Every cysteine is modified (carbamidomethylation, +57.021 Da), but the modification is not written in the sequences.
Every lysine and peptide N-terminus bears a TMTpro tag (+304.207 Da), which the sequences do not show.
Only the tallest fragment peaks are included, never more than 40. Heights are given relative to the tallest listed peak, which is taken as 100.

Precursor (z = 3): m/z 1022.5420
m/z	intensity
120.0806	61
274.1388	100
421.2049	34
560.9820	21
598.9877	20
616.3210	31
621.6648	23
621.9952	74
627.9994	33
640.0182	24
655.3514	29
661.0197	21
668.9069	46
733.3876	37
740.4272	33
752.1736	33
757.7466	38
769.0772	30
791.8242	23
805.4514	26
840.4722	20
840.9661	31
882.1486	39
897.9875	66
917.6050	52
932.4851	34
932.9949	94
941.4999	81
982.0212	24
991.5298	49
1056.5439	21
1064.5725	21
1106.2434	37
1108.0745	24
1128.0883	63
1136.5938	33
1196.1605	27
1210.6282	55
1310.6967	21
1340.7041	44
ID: KGHIYQGSEADSVFSGFLIFPSA
Probability correct: 0.90
Lower-ranked matches: none
Mods: only the fixed ones
Chemical formula: C130[13C]14H215N29[15N]4O40
Bond coverage: 9 of 22
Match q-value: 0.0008
Organism: Homo sapiens
Annotated peaks:
120.0806	61	F immonium
274.1388	100	y3
421.2049	34	y4
560.9820	21	unassigned
598.9877	20	unassigned
616.3210	31	unassigned
621.6648	23	unassigned
621.9952	74	unassigned
627.9994	33	unassigned
640.0182	24	unassigned
655.3514	29	unassigned
661.0197	21	unassigned
668.9069	46	unassigned
733.3876	37	unassigned
740.4272	33	b8++
752.1736	33	unassigned
757.7466	38	unassigned
769.0772	30	unassigned
791.8242	23	unassigned
805.4514	26	unassigned
840.4722	20	b10++
840.9661	31	unassigned
882.1486	39	unassigned
897.9875	66	b11++
917.6050	52	unassigned
932.4851	34	b12-H2O++
932.9949	94	b12-NH3++
941.4999	81	b12++
982.0212	24	b13-H2O++
991.5298	49	unassigned
1056.5439	21	unassigned
1064.5725	21	b14++
1106.2434	37	unassigned
1108.0745	24	b15++
1128.0883	63	b16-NH3++
1136.5938	33	b16++
1196.1605	27	unassigned
1210.6282	55	unassigned
1310.6967	21	unassigned
1340.7041	44	unassigned

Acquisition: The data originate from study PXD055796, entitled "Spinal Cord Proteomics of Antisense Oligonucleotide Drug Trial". The origin of the sample is Homo sapiens. Recorded for this sample: run type: fraction series; material: spinal cord tissue; extract: high-pH reversed-phase peptide fraction; fraction: 24. Protease for the digest: trypsin. Acquisition details: instrument Orbitrap Astral, fragmentation HCD.